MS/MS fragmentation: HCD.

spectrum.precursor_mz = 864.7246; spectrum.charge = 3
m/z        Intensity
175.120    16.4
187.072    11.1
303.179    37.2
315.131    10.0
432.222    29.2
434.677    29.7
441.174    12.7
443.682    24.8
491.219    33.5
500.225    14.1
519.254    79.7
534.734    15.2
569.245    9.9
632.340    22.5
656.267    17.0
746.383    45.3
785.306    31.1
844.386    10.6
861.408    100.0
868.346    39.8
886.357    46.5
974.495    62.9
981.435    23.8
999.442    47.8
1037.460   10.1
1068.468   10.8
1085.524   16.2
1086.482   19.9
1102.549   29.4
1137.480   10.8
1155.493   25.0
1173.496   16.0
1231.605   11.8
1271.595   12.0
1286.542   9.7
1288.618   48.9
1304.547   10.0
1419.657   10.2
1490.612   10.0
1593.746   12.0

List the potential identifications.
HSSESQETISSMGEQLDNLSEQR, near certain, 99%

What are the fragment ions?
{"y7": 861.41, "y4": 519.25, "y8": 974.50, "y11": 1288.62, "b9": 999.44, "b8": 886.36, "y6": 746.38, "b8-H2O": 868.35, "y2": 303.18, "b9-H2O 2+": 491.22, "b7": 785.31, "b8-H2O 2+": 434.68, "y9": 1102.55, "y3": 432.22, "b11-H2O": 1155.49, "b8 2+": 443.68, "b9-H2O": 981.44, "y5": 632.34, "b10": 1086.48, "b6": 656.27, "y1": 175.12, "y9-NH3": 1085.52, "b11": 1173.50, "b10-H2O 2+": 534.73, "b9 2+": 500.23, "b4": 441.17, "y11-NH3": 1271.60, "y10": 1231.61, "int. GE": 187.07, "b10-H2O": 1068.47, "y7-NH3": 844.39, "y12": 1419.66, "b19 2+": 1037.46, "b14": 1490.61, "int. GEQ": 315.13, "b12": 1304.55, "b12-H2O": 1286.54}

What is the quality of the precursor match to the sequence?
Since the calculated m/z is 864.7208, the error works out to +4.4 ppm.